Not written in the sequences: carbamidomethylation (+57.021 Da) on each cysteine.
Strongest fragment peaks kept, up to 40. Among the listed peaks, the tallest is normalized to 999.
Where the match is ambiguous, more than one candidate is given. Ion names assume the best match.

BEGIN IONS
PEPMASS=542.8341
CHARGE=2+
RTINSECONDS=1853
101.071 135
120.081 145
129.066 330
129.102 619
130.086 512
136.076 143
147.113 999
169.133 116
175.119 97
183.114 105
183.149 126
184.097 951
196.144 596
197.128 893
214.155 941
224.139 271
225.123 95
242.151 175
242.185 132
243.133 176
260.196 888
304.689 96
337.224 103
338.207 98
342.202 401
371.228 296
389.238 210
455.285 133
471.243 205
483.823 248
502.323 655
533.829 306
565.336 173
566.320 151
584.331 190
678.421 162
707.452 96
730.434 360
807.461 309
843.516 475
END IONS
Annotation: 147.113 y1 | 260.196 y2 | 389.238 y3 | 502.323 y4 | 730.434 y5 | 843.516 y6 | 242.151 b2 | 129.102 y1-H2O | 130.086 y1-NH3 | 242.185 y2-H2O | 371.228 y3-H2O | 224.139 b2-H2O | 225.123 b2-NH3 | 337.224 b3-H2O | 338.207 b3-NH3 | 565.336 b4-H2O | 566.320 b4-NH3 | 678.421 b5-H2O | 807.461 b6-H2O | 101.071 a1 | 214.155 a2 | 533.829 precursor-H2O 2+ | 243.133 int. LE | 342.202 int. LK[+100.0160] | 455.285 int. ILK[+100.0160] | 471.243 int. K[+100.0160]LE | 584.331 int. LK[+100.0160]LE
Rank 1: QILK[+100.0160]LEIK (good)
Elemental formula: C50H89N11O15; Cleavages seen: 6 of 7; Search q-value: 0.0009; Peptide ends: one end was not made by the enzyme; Order not fixed by the main ion series: Q1-I2

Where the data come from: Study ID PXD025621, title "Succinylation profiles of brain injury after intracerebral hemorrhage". Taxon: Mus musculus. Conditions of this sample: strain: C57BL/6; material: brain tissue; treatment: sham (saline injection); time: 3 days after surgery; extract: succinyllysine-enriched peptides. The digest was prepared with trypsin. Precursors were fragmented using HCD; instrument: Q Exactive HF.